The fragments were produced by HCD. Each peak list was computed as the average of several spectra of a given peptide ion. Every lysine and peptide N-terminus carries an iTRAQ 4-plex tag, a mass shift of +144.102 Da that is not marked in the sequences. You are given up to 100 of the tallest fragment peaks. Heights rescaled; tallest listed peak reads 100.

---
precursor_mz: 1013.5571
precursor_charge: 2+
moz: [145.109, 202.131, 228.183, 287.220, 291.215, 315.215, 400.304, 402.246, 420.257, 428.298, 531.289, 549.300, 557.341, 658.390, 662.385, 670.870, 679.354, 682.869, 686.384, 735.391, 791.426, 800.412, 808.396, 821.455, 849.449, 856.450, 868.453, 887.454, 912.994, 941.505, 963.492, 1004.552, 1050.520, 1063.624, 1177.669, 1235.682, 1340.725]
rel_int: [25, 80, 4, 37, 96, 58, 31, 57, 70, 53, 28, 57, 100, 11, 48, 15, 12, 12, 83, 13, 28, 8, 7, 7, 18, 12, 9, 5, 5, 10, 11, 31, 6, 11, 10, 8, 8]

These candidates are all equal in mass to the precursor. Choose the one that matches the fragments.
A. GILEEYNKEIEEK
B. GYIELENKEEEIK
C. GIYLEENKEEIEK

Best fit: A
Matched b and y ions per candidate: 22 for A, 12 for B and 15 for C.

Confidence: 99%
Fragment ions:
y1 291.22
y2 420.26
y3 549.30
y4 662.39
y5 791.43
y6 1063.62
y7 1177.67
y8 1340.73
y8^2 670.87
y9^2 735.39
y11^2 856.45
y12^2 912.99
b1 202.13
b2 315.22
b3 428.30
b4 557.34
b5 686.38
b6 849.45
b7 963.49
b8 1235.68
b9^2 682.87
b12^2 868.45
y2-H2O 402.25
y3-H2O 531.29
a2 287.22
a3 400.30
a5 658.39
a6 821.46
precursor-H2O^2 1004.55
int. EYNK 679.35
cleaved tag 145.11